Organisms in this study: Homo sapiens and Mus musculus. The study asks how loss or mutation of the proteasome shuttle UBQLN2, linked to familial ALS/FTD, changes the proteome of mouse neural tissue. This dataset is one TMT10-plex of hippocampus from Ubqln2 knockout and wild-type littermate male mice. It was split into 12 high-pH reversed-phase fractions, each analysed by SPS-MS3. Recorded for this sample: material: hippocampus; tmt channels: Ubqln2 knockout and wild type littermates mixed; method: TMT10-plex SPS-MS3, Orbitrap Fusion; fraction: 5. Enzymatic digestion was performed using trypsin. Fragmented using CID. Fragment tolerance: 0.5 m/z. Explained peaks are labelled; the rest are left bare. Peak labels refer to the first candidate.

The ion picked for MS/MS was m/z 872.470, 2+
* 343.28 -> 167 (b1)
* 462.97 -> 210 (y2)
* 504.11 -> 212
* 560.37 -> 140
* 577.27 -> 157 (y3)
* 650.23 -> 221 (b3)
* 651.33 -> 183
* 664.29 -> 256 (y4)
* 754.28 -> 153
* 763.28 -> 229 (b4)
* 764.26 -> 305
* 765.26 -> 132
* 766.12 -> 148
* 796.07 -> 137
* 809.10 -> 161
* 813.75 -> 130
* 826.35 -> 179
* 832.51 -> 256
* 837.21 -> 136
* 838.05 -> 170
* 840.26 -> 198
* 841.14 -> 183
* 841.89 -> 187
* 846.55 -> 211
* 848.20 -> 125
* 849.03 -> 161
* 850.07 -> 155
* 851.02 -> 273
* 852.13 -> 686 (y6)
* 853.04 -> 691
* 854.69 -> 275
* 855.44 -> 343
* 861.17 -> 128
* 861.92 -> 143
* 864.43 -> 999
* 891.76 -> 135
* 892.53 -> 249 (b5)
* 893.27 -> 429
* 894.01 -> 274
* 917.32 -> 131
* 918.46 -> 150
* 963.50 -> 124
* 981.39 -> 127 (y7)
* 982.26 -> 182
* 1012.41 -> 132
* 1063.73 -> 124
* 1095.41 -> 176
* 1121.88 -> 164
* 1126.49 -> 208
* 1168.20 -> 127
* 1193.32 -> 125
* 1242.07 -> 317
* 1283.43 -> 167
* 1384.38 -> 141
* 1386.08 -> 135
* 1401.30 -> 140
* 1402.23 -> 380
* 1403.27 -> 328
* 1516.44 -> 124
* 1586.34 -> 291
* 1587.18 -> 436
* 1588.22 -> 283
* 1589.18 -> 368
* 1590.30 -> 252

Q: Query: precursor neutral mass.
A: The expression (m/z − 1.00728) × 2 evaluates to 1742.925 Da.

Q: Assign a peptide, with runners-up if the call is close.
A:
1. [TMT6plex]-LC[Carbamidomethyl]FLESTSNSK[TMT6plex] | almost certain, 99%

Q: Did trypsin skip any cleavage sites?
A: There are none.

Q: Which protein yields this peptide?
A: Ryanodine receptor 2 (RYR2, Q92736, Homo sapiens), residues 46 to 56 (other genes whose proteins hold it: 1).